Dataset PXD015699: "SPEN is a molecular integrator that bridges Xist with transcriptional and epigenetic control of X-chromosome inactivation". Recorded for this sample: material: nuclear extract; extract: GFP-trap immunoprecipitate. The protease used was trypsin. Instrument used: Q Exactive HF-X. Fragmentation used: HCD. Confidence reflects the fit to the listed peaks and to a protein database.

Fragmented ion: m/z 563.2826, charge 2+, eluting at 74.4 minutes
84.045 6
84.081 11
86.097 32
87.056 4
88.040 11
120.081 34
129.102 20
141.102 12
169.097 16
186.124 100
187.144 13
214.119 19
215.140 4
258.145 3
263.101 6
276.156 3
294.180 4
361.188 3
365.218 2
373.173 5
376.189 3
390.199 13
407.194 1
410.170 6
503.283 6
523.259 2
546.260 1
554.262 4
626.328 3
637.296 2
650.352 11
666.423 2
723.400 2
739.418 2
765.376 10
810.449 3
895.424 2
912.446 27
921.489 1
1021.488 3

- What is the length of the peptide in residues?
  9 residues in total.

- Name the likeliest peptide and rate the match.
  NVFDFLNEK (99%)

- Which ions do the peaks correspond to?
  y2 (276.16), y3 (390.20), y4 (503.28), y5 (650.35), y6 (765.38), y7 (912.45), b2 (214.12), b3 (361.19), y1-H2O (129.10), y2-H2O (258.15), y3-NH3 (373.17), y7-NH3 (895.42), a1 (87.06), a2 (186.12), int. FD (263.10), int. DFL (376.19), int. FDF (410.17), int. FDFL (523.26), imm E-H2O (84.05), imm K-NH3 (84.08), imm L/I (86.10), imm D (88.04), imm F (120.08)

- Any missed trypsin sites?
  Missed cleavages: none.

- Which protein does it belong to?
  Zinc finger CCCH-type with G patch domain-containing protein (Zgpat, Q8VDM1), residues 393 to 401.